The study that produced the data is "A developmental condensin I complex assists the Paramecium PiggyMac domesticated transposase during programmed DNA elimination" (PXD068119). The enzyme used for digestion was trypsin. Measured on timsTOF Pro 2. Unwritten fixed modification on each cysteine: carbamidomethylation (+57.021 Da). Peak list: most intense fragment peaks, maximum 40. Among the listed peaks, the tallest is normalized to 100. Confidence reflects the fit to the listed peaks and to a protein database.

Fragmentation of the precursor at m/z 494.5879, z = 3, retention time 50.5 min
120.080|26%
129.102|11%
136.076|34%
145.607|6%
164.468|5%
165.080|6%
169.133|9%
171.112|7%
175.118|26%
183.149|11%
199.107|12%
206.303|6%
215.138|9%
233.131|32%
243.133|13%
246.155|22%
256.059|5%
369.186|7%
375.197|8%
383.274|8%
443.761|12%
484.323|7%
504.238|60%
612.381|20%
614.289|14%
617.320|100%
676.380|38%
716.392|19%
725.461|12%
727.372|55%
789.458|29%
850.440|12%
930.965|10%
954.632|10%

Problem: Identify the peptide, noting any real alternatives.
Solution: IETATYSVLEEAR
Probability correct: 0.99
Competing matches: none close

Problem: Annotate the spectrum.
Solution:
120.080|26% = n/a
129.102|11% = n/a
136.076|34% = immonium Y
145.607|6% = n/a
164.468|5% = n/a
165.080|6% = n/a
169.133|9% = n/a
171.112|7% = n/a
175.118|26% = y1
183.149|11% = n/a
199.107|12% = n/a
206.303|6% = n/a
215.138|9% = a2
233.131|32% = n/a
243.133|13% = b2
246.155|22% = y2
256.059|5% = n/a
369.186|7% = n/a
375.197|8% = y3
383.274|8% = n/a
443.761|12% = n/a
484.323|7% = n/a
504.238|60% = y4
612.381|20% = n/a
614.289|14% = n/a
617.320|100% = y5
676.380|38% = n/a
716.392|19% = y6
725.461|12% = n/a
727.372|55% = n/a
789.458|29% = n/a
850.440|12% = n/a
930.965|10% = n/a
954.632|10% = n/a

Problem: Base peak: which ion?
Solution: m/z 617.320 is identified as y5, representing the last 5 residues (LEEAR), charge 1+.

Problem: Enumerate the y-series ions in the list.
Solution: y1, y2, y3, y4, y5 and y6.